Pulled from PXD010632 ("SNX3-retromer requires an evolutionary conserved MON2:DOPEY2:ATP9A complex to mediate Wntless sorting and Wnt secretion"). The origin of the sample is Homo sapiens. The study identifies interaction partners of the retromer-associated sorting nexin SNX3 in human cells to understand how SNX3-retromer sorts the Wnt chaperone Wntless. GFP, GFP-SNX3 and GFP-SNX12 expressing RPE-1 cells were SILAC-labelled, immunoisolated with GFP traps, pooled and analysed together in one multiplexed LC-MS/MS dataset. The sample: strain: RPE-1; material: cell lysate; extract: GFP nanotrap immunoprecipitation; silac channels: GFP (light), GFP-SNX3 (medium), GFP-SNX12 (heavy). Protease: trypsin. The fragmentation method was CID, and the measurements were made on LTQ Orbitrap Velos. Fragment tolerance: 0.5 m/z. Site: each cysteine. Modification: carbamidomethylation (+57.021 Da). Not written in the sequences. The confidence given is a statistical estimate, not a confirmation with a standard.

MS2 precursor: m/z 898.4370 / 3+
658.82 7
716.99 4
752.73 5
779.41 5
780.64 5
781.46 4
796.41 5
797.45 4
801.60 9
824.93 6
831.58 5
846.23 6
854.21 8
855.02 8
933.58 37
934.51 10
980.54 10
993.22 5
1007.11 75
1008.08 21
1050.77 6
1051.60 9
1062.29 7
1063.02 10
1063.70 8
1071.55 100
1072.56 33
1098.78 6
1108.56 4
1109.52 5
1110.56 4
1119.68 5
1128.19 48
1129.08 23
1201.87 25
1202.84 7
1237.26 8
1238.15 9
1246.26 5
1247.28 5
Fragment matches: [(796.41, "y6"), (980.54, "y8"), (1109.52, "y9"), (658.82, "y11^2"), (854.21, "y14^2"), (933.58, "y16^2"), (1007.11, "y17^2"), (1071.55, "y18^2"), (1128.19, "y19^2"), (1201.87, "y20^2"), (801.60, "y20^3"), (1237.26, "y21^2"), (779.41, "y6-NH3"), (1110.56, "y9 iso1")]
Peptide: GYAFIEFASFEDAK(+8)EALNSCNK(+8)R(+10)
Certainty: secure
Mods: a heavy SILAC label on K14, a heavy SILAC label on K22 and a heavy SILAC label on R23
Theoretical neutral mass: 2692.2802 Da
Mass error: +3.3 ppm
Intensity explained: 61%
Bonds covered: 11 of 22
Protein's organism: Homo sapiens
Observed mass: 2692.289 Da
Order not shown by the fragments: G1-Y2, A8-S9, F10-D12, A13-K14, A16-L17, N18-R23